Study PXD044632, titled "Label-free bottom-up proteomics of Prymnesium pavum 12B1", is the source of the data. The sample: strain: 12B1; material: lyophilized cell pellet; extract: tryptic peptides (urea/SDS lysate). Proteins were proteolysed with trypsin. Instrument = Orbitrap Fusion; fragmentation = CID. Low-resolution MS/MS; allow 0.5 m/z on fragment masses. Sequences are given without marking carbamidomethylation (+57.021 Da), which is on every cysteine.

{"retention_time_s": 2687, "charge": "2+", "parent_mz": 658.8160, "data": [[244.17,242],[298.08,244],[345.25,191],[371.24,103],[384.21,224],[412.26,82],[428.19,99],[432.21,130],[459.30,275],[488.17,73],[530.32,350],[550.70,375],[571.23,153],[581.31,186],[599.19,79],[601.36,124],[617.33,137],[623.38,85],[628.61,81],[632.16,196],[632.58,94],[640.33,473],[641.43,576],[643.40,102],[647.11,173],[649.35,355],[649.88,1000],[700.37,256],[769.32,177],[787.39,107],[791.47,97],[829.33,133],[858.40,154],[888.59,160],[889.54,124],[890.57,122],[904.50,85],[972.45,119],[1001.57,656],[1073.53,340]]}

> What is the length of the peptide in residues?
Its length is 14 residues.

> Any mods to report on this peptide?
Nope.

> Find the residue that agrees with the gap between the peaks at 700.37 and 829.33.
The gap amounts to 128.96; the matching residue is glutamate (E) at residue mass 129.04.

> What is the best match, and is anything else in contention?
1) DTVGDEGLAGGTPK 99%

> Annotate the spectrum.
244.17 -> y2, 345.25 -> y3, 459.30 -> y5, 530.32 -> y6, 643.40 -> y7, 700.37 -> y8, 829.33 -> y9, 1001.57 -> y11, 550.70 -> y12^2, 601.36 -> y13^2, 488.17 -> b5, 617.33 -> b6, 787.39 -> b8, 858.40 -> b9, 972.45 -> b11, 1073.53 -> b12, 384.21 -> y4-H2O, 298.08 -> b3-H2O, 599.19 -> b6-H2O, 769.32 -> b8-H2O, 649.88 -> prec-H2O^2